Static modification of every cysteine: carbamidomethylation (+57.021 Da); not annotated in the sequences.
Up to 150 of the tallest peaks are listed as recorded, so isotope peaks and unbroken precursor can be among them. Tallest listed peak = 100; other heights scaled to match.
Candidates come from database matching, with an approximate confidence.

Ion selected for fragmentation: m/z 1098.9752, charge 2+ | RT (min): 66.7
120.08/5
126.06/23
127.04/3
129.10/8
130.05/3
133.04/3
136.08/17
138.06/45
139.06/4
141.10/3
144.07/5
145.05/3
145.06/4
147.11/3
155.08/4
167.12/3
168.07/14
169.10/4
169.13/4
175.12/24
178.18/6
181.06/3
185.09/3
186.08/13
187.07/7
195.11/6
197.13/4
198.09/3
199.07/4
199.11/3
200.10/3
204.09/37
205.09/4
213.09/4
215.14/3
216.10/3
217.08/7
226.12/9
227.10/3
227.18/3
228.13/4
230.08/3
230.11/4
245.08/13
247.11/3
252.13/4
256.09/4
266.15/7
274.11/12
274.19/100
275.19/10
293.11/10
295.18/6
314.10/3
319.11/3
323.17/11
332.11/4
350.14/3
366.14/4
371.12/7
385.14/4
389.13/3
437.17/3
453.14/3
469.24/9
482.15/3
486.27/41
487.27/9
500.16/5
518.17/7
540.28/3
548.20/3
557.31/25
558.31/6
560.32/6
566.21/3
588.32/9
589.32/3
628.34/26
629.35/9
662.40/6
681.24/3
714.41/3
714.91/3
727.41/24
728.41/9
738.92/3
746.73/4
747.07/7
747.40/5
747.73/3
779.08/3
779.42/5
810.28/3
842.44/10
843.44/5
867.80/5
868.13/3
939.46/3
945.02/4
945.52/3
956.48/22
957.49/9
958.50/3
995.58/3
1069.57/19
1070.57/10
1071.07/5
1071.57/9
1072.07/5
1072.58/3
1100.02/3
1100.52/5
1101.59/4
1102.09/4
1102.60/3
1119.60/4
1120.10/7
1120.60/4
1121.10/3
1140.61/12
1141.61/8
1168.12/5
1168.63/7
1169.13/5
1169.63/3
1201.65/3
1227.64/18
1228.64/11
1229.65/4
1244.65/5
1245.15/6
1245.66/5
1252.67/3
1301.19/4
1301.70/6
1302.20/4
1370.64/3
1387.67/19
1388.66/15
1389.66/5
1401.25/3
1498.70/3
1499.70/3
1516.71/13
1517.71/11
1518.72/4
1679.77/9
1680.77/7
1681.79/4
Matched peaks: 175.12 y1 +R, 274.19 y2 +V, 486.27 y4 +PD, 557.31 y5 +A, 628.34 y6 +A, 727.41 y7 +V, 842.44 y8 +D, 956.48 y9 +N, 1069.57 y10 +L, 1140.61 y11 +A, 1227.64 y12 +S, 1387.67 y13 +C, 1516.71 y14 +E, 1679.77 y15 +Y, 245.08 b2 +DQ[Deamidated], 332.11 b3 +S, 389.13 b4 +G, 518.17 b5 +E, 681.24 b6 +Y, 810.28 b7 +E, 469.24 y4-NH3, 540.28 y5-NH3, 939.46 y9-NH3, 1370.64 y13-NH3, 1498.70 y14-H2O, 314.10 b3-H2O, 371.12 b4-H2O, 500.16 b5-H2O, 217.08 a2, 141.10 internal AP-CO, 145.06 internal SG, 169.10 internal AP, 185.09 internal PD-CO, 187.07 internal GE, 213.09 internal PD, 228.13 internal LN, 230.08 internal ND, 256.09 internal Q[Deamidated]SG-H2O, 274.11 internal Q[Deamidated]SG, 293.11 internal EY, 319.11 internal CSA, 350.14 internal GEY, 437.17 internal SGEY, 453.14 internal YEC, 133.04 C(cam) immonium, 136.08 Y immonium, 275.19 y2 iso1, 487.27 y4 iso1, 558.31 y5 iso1, 629.35 y6 iso1, 728.41 y7 iso1, 843.44 y8 iso1, 957.49 y9 iso1, 958.50 y9 iso2, 1070.57 y10 iso1, 1071.57 y10 iso2, 1072.58 y10 iso3, 1141.61 y11 iso1, 1228.64 y12 iso1, 1229.65 y12 iso2, 1388.66 y13 iso1, 1389.66 y13 iso2, 1499.70 y14-H2O iso1, 1517.71 y14 iso1, 1518.72 y14 iso2, 1680.77 y15 iso1, 1681.79 y15 iso2
Candidate: DQ[Deamidated]SGEYECSALNDVAAPDVR - 0.98
Theoretical neutral mass: 2195.9277 Da | Error: +3.7 ppm | Matched intensity: 59% | Bonds covered: 17 of 19 | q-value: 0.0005 | Order taken from the database: D1-Q2, P17-D18

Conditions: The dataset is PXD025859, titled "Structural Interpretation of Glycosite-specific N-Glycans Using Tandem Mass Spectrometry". Digested with trypsin. Spectra were acquired by HCD fragmentation; the instrument was Orbitrap Fusion Lumos.